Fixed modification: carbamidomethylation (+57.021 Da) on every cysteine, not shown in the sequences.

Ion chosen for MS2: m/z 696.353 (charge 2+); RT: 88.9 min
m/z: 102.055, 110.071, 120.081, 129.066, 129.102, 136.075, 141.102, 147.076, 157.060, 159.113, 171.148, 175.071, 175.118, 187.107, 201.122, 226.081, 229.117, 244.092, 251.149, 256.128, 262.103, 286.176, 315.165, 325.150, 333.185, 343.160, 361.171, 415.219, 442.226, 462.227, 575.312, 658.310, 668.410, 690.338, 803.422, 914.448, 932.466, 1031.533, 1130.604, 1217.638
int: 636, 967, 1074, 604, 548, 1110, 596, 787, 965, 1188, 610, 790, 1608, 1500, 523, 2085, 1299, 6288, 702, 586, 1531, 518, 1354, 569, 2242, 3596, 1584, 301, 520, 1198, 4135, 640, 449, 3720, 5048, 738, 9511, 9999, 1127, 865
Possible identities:
* SSSVVELDLEGTR (prob. 99%)
Mods: none
Chemical formula: C57H98N16O24
Theoretical neutral mass: 1390.6940 Da
Share of listed intensity explained: 84%
Species: Mus musculus
Order taken from the database: G11-T12
Peak labels:
- 102.055: imm. E
- 147.076: a2
- 157.060: b2-H2O
- 159.113: int SV-CO
- 175.071: b2
- 175.118: y1
- 187.107: int SV
- 201.122: int VE-CO
- 229.117: int VE
- 244.092: b3-H2O
- 262.103: b3
- 286.176: int SVV
- 333.185: y3
- 343.160: b4-H2O
- 361.171: b4
- 415.219: int SVVE
- 442.226: b5-H2O
- 462.227: y4
- 575.312: y5
- 690.338: y6
- 803.422: y7
- 914.448: y8-H2O
- 932.466: y8
- 1031.533: y9
- 1130.604: y10
- 1217.638: y11

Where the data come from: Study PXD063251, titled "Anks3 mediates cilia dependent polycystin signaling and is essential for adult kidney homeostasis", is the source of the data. The analysed material came from Mus musculus. Sample conditions: strain: Pkd1 flox/flox; Pax8rtTA; TetOCre; material: primary kidney cell culture; extract: anti-Anks3 immunoprecipitate, 75 kDa gel band. Protein digestion was performed with trypsin. Instrument | Q Exactive Plus.